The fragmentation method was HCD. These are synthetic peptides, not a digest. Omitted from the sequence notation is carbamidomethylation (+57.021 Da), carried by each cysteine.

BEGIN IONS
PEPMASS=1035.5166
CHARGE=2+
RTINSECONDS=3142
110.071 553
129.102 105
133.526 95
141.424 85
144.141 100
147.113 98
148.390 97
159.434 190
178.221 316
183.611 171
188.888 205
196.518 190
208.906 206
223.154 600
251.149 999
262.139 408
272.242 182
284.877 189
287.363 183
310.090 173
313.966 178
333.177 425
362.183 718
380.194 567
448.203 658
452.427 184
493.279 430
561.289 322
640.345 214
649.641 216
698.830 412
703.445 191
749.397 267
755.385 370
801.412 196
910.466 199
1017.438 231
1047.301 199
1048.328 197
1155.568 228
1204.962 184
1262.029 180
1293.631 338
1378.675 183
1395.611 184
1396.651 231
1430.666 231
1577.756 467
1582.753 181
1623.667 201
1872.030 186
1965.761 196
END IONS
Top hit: HLEIFHTEFQNLLDADK
Estimated confidence: 0.99
Other candidates: none
Mods: none
Precursor error: -1.5 ppm
Matched intensity: 58%
Bond coverage: 11 of 16
Peak assignments: 251.15 b2; 362.18 b3-H2O; 448.20 y4; 223.15 a2; 380.19 b3; 110.07 immonium H; 1577.76 y13; 493.28 b4; 333.18 y3; 698.83 b11++; 262.14 y2; 755.39 b12++; 1293.63 y11; 561.29 y5; 1396.65 b11; 1430.67 y12; 640.35 b5; 1378.68 b11-H2O; 129.10 y1-H2O; 147.11 y1